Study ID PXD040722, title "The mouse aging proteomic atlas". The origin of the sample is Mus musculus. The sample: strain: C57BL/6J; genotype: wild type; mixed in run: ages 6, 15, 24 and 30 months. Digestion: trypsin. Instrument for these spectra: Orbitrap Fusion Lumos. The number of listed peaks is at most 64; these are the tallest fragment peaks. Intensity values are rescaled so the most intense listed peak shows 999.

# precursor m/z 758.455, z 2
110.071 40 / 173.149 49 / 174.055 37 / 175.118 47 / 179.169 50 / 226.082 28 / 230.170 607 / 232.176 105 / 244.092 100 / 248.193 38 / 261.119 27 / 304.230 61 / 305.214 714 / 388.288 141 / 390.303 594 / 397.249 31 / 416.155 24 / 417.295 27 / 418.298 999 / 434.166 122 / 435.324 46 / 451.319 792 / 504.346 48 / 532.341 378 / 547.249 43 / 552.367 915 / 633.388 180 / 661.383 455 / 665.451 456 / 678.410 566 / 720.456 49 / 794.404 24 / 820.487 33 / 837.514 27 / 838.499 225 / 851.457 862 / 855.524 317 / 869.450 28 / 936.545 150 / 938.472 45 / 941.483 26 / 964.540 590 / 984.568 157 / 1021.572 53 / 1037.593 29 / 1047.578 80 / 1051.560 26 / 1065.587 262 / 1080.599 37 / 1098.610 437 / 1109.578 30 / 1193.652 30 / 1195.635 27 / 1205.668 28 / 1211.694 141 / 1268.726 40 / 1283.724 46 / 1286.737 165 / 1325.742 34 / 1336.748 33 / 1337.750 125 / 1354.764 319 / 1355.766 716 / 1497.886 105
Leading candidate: [+304.2071]-INEW[+3.9949]LTK[+304.2071]
Confidence: 90%
Modifications: a TMTpro tag on the N-terminus, oxidation to kynurenine on W4 and a TMTpro tag on K7 | Chemical formula: C57[13C]14H116N12[15N]4O19 | Calculated mass: 1514.8954 Da | Explained intensity: 69% | Cleavages seen: 6 of 6 | Protein match: Caldesmon 1 (Cald1, E9QA15) | Location: 721-727 | Taxon: Mus musculus | Measured neutral mass: 1514.895 Da
Explained peaks: 226.082 int. NE-H2O | 244.092 int. NE | 305.214 intact tag | 390.303 a1 | 416.155 int. NEW[+3.9949]-H2O | 418.298 b1 | 434.166 int. NEW[+3.9949] | 451.319 y1 | 504.346 a2 | 532.341 b2 | 547.249 int. NEW[+3.9949]L | 552.367 y2 | 633.388 a3 | 661.383 b3 | 665.451 y3 | 837.514 y4-H2O | 838.499 y4-NH3 | 851.457 b4 | 855.524 y4 | 936.545 a5 | 964.540 b5 | 984.568 y5 | 1037.593 a6 | 1047.578 b6-H2O | 1065.587 b6 | 1080.599 y6-H2O | 1098.610 y6